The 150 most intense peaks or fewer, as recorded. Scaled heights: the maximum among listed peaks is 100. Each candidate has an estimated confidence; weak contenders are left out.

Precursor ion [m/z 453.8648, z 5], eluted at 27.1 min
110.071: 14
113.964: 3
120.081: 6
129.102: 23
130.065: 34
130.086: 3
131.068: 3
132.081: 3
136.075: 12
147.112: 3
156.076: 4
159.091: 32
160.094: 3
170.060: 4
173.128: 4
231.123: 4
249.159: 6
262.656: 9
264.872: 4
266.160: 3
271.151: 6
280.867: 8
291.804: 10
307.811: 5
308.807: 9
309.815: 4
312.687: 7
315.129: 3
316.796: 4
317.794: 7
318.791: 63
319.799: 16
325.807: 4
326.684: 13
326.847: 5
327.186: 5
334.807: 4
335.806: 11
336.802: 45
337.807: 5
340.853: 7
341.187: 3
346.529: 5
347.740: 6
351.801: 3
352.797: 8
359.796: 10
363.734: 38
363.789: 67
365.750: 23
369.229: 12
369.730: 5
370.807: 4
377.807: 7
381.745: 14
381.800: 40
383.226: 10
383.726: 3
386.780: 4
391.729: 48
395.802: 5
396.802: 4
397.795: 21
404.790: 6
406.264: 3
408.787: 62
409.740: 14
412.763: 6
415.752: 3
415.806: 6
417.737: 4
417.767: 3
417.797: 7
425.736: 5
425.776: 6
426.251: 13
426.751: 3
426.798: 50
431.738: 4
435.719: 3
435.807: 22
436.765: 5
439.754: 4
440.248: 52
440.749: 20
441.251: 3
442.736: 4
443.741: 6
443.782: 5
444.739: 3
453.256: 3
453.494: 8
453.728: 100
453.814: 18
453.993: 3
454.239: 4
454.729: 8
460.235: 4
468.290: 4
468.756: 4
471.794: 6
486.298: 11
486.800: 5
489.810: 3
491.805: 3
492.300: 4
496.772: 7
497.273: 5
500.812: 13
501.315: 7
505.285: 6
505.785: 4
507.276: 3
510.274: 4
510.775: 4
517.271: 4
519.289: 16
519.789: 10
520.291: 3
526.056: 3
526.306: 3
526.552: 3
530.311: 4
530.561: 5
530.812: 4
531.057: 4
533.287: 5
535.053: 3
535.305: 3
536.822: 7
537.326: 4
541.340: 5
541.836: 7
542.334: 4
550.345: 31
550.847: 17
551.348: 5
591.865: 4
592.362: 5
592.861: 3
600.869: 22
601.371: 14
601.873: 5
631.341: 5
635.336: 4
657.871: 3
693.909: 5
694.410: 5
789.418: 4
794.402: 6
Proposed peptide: RNPRQINWTVLYRRKHK - very strong, 99%
Mods: none; Elemental formula: C101H165N37O23; Calculated monoisotopic mass: 2264.2879 Da; Precursor error: -0.1 ppm; Backbone bonds with an ion: 9 of 16; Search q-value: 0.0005; From protein: Large ribosomal subunit protein eL24 (RPL24, P83731); Protein's organism: Homo sapiens; Order not fixed by the main ion series: R1-N2, P3-R4, L11-H16
Assigned peaks: b(7)++ at 440.25, imm W at 159.09, y(8)++ at 550.35, y(1)-H2O at 129.10, y(9)++ at 600.87, b(7)++ 13C at 440.75, y(8)++ 13C at 550.85, y(9)++ 13C at 601.37, imm H at 110.07, b(5)++ at 326.68, y(7)++ at 500.81, imm Y at 136.08, b(6)++ at 383.23, b(4)++ at 262.66, y(8)-NH3++ at 541.84, y(7)++ 13C at 501.32, b(2) at 271.15, y(9)++ 13C2 at 601.87, b(8)++ at 533.29, y(10)++ at 693.91, y(9)-H2O++ 13C at 592.36, y(10)++ 13C at 694.41, y(8)++ 13C2 at 551.35, b(5)++ 13C at 327.19, y(8)-NH3++ 13C at 542.33, b(7)-NH3++ at 431.74, b(5)-NH3 at 635.34, y(9)-H2O++ at 591.87, y(7)-NH3++ at 492.30, y(1) at 147.11, y(9)-H2O++ 13C2 at 592.86, b(4)-NH3 at 507.28, y(1)-NH3 at 130.09, b(6)++ 13C at 383.73, b(7)++ 13C2 at 441.25, imm W 13C at 160.09, y(2)-H2O at 266.16

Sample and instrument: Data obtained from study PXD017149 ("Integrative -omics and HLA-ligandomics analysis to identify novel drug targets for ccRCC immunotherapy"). The biological source of the sample is Homo sapiens. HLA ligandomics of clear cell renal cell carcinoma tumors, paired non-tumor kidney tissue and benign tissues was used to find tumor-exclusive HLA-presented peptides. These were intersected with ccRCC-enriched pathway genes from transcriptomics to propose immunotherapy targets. Recorded for this sample: material: tumor tissue; clinical group: clear cell renal cell carcinoma; extract: HLA class II peptides (Tü39 and L243 immunoprecipitation). The analysis was done without digesting the sample with a protease. Spectra from LTQ Orbitrap, fragmentation method HCD.